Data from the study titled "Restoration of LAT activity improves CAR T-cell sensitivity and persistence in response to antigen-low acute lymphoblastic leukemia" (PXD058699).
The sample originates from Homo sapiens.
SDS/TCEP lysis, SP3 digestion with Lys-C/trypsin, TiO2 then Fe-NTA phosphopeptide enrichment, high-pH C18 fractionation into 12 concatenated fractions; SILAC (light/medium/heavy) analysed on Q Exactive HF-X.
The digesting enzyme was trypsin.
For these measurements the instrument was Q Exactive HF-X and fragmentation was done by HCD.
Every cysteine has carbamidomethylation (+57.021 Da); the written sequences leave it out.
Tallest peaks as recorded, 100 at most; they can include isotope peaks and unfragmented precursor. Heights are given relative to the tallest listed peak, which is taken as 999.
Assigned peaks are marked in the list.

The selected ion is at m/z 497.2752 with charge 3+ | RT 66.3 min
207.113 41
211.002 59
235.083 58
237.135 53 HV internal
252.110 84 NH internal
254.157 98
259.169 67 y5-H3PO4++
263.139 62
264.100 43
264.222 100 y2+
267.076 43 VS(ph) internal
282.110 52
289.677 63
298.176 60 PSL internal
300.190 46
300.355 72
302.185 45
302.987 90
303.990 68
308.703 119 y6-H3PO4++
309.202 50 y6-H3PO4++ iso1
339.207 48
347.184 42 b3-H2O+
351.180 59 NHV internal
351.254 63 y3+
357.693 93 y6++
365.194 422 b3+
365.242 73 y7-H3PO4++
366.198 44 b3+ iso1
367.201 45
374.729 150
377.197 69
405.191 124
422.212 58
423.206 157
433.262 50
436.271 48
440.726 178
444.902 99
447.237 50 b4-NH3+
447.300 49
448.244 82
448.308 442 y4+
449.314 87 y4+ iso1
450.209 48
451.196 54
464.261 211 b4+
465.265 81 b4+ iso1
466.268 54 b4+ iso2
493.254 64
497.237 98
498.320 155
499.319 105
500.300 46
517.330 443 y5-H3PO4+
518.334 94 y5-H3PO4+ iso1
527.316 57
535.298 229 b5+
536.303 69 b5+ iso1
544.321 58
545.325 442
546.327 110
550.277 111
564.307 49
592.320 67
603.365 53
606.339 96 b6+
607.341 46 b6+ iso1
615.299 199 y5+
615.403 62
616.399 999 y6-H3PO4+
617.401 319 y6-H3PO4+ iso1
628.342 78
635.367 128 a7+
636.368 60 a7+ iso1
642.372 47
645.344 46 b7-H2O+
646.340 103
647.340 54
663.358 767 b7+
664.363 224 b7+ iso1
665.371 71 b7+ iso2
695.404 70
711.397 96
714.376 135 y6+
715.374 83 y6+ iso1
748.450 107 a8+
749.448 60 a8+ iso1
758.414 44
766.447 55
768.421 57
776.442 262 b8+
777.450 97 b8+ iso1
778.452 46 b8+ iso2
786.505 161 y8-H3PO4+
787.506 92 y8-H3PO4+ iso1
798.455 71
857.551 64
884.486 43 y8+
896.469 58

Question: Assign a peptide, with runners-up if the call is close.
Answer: {"LNHVAAGLVS(ph)PSLK(+4)": 0.99}

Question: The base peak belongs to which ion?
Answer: The peak at m/z 616.399 belongs to y6-H3PO4+, i.e. the last 6 residues (VSPSLK), charge 1+ after loss of phosphoric acid.

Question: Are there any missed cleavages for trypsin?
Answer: None were missed.